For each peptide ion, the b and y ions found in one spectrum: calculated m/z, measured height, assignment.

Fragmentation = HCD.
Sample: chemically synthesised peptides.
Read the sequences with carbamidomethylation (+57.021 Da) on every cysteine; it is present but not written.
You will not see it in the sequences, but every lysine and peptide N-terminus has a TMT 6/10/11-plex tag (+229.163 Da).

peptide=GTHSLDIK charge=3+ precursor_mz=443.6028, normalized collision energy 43
[263.153,61.0] b(3)^2
[287.192,31.0] b(1)
[306.669,36.0] b(4)^2
[363.211,2.0] b(5)^2
[376.276,83.0] y(1)
[388.239,100.0] b(2)
[420.724,5.0] b(6)^2
[489.360,54.0] y(2)
[525.298,26.0] b(3)
[604.387,32.0] y(3)
[612.330,6.0] b(4)
[717.471,5.0] y(4)
[804.503,3.0] y(5)
[840.441,3.0] b(6)

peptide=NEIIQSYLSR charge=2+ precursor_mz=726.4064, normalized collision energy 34
[175.119,75.0] y(1)
[262.151,17.0] y(2)
[344.213,45.0] b(1)
[375.235,8.0] y(3)
[473.256,100.0] b(2)
[538.298,7.0] y(4)
[586.340,80.0] b(3)
[625.330,23.0] y(5)
[699.424,69.0] b(4)
[753.389,24.0] y(6)
[827.482,34.0] b(5)
[866.473,37.0] y(7)
[914.514,33.0] b(6)
[979.557,35.0] y(8)
[1077.578,21.0] b(7)
[1108.600,15.0] y(9)
[1190.662,8.0] b(8)
[1277.694,8.0] b(9)

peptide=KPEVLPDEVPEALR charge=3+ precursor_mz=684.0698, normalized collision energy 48
[175.119,46.0] y(1)
[288.203,5.0] y(2)
[294.218,16.0] b(1)^2
[342.744,4.0] b(2)^2
[359.240,23.0] y(3)
[407.265,100.0] b(3)^2
[456.800,16.0] b(4)^2
[488.283,3.0] y(4)
[513.342,9.0] b(5)^2
[585.336,16.0] y(5)
[587.428,18.0] b(1)
[619.381,6.0] b(7)^2
[683.903,2.0] b(8)^2
[684.404,9.0] y(6)
[813.446,8.0] y(7)
[928.473,3.0] y(8)
[1025.526,5.0] y(9)

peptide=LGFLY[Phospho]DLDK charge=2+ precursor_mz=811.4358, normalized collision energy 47
[343.254,59.0] b(1)
[376.276,100.0] y(1)
[400.276,83.0] b(2)
[491.303,19.0] y(2)
[547.344,61.0] b(3)
[604.387,23.0] y(3)
[660.428,18.0] b(4)
[719.414,7.0] y(4)
[903.458,4.0] b(5)
[962.443,3.0] y(5)
[1018.485,10.0] b(6)
[1131.569,1.0] b(7)
[1246.596,2.0] b(8)

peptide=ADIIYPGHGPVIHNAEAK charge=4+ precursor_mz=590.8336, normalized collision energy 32
[376.276,75.0] y(1)
[416.234,25.0] b(2)
[447.313,41.7] y(2)
[449.751,16.7] y(6)^2
[467.932,16.7] y(11)^3
[519.290,41.7] y(13)^3
[529.318,58.3] b(3)
[533.966,16.7] b(13)^3
[548.803,16.7] b(8)^2
[571.981,33.3] b(14)^3
[573.644,8.3] y(14)^3
[576.355,58.3] y(3)
[577.314,25.0] b(9)^2
[595.660,16.7] b(15)^3
[604.353,16.7] y(9)^2
[632.864,50.0] y(10)^2
[638.674,8.3] b(16)^3
[642.402,100.0] b(4)
[647.393,41.7] y(4)
[675.374,25.0] b(11)^2
[701.394,25.0] y(11)^2
[729.904,25.0] y(12)^2
[731.916,33.3] b(12)^2
[761.435,33.3] y(5)
[778.431,75.0] y(13)^2
[800.446,8.3] b(13)^2
[805.466,58.3] b(5)
[898.494,16.7] y(6)
[959.540,16.7] b(7)

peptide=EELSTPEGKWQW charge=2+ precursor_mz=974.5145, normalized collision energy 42
[205.097,1.0] y(1)
[333.156,1.0] y(2)
[359.213,51.0] b(1)
[488.255,100.0] b(2)
[601.339,47.0] b(3)
[688.371,54.0] b(4)
[715.401,16.0] b(9)^2
[789.419,28.0] b(5)
[808.440,3.0] b(10)^2
[872.470,3.0] b(11)^2
[876.493,5.0] y(4)
[886.472,2.0] b(6)
[933.514,15.0] y(5)
[1015.515,11.0] b(7)
[1062.557,3.0] y(6)
[1072.536,6.0] b(8)
[1159.610,19.0] y(7)
[1260.657,3.0] y(8)
[1347.689,4.0] y(9)
[1460.774,2.0] y(10)